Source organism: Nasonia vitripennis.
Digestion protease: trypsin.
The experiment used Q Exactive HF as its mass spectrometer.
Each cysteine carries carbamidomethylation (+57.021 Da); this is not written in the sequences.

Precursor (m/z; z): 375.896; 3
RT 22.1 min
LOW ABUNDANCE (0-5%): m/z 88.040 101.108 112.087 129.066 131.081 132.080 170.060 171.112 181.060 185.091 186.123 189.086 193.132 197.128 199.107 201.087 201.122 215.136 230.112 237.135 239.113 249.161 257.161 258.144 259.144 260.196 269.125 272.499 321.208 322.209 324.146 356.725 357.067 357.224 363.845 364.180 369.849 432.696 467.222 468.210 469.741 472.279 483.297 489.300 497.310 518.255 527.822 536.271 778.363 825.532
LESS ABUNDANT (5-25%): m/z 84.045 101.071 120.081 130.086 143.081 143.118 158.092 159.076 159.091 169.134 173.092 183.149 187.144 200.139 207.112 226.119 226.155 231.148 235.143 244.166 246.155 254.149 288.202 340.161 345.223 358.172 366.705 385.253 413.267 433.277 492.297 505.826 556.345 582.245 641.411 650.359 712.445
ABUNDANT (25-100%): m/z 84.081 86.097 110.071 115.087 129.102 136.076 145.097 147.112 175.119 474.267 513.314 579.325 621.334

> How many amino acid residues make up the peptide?
Length: 11 residues.

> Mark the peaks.
y1 175.119
y2 288.202
y4 513.314
y4++ 257.161
y5 641.411
y5++ 321.208
y6 712.445
y6++ 356.725
y7 825.532
y7++ 413.267
y10++ 527.822
b2 143.081
y1-NH3 158.092
y9-H2O++ 483.297
a2 115.087
internal-AGT 230.112
immonium Q-NH3 84.045
immonium K-NH3 84.081
immonium L/I 86.097
immonium Q 101.071
immonium K 101.108
immonium R-NH3 112.087

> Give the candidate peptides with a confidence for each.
{"AAGTIAKPQLR": "almost certain"}

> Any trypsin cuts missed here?
There are none.

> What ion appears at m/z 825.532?
m/z 825.532 is labelled y7, which refers to the last 7 residues (IAKPQLR), charge 1+.

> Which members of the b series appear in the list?
b2.